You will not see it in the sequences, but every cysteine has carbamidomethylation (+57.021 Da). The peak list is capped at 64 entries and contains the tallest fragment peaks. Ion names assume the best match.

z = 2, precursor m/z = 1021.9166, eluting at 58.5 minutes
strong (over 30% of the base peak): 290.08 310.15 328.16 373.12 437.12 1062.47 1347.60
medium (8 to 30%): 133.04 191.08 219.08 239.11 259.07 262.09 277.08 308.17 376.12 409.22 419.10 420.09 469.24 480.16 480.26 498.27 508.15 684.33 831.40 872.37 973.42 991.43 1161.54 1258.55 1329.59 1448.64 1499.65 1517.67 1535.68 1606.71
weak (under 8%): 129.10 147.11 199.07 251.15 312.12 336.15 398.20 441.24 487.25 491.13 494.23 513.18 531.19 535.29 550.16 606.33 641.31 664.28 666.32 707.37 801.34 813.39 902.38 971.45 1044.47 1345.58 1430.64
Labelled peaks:
328.16,y3 +HTA
441.24,y4 +I
498.27,y5 +G
684.33,y7 +GE
831.40,y8 +F
991.43,y9 +C
1062.47,y10 +A
1161.54,y11 +V
1347.60,y13 +GE
1448.64,y14 +T
1535.68,y15 +S
1606.71,y16 +A
290.08,b2 +CE
437.12,b3 +M[Oxidation]
508.15,b4 +A
310.15,y3-H2O
480.26,y5-H2O
666.32,y7-H2O
813.39,y8-H2O
973.42,y9-H2O
1329.59,y13-H2O
1430.64,y14-H2O
1517.67,y15-H2O
373.12,b3-CH4SO
419.10,b3-H2O
531.19,b5-CH4SO
133.04,a1
262.09,a2
480.16,a4
191.08,int M[Oxidation]A-CO
219.08,int M[Oxidation]A
239.11,int HT
251.15,int IH
259.07,int EM[Oxidation]-H2O
277.08,int EM[Oxidation]
308.17,int GIH
409.22,int GIHT
Proposed sequence: CEM[Oxidation]ASTGEVACFGEGIHTA (99%)
Precursor mass error: +0.3 ppm; Bonds covered: 13 of 18; From protein: Carbamoyl-phosphate synthase [ammonia], mitochondrial (CPS1, P31327); Protein positions: 1327-1345; Precursor neutral mass: 2041.819 Da; Residues the ladder does not order: C1-E2, G7-E8, G13-E14, H17-A19

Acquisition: The sample analysed here came from Homo sapiens. The sample: clinical group: histologically normal; time: fetal; material: liver; extract: basic reversed-phase peptide fractionation; method: basic reversed-phase fractionation, LTQ Orbitrap Elite; fraction: 20. Acquired with HCD fragmentation.